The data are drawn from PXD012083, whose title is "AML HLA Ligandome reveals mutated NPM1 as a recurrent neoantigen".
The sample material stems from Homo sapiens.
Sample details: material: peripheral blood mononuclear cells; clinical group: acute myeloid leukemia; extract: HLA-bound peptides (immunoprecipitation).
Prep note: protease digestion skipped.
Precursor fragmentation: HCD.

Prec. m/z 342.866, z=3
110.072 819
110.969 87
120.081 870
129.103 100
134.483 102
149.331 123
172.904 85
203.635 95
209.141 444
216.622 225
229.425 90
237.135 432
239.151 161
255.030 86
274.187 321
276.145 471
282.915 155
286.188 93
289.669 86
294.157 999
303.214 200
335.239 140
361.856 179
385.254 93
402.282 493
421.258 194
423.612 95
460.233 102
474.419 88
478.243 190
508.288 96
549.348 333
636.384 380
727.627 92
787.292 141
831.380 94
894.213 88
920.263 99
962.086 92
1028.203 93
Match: HVGPSFVRK
Probability correct: 99%
Formula: C47H75N15O11
Monoisotopic mass: 1025.5770 Da
Matched intensity: 66%
Protein match: GRB2-associated-binding protein 3 (GAB3, Q8WWW8)
Species: Homo sapiens
Residues the ladder does not order: H1-V2, R8-K9
Fragment ions: Imm-H at 110.072, Imm-F at 120.081, y1-H2O at 129.103, a2 at 209.141, b2 at 237.135, b3-H2O at 276.145, y2-NH3 at 286.188, b3 at 294.157, y2 at 303.214, y3-NH3 at 385.254, y3 at 402.282, b5-H2O at 460.233, b5 at 478.243, y4 at 549.348, y5 at 636.384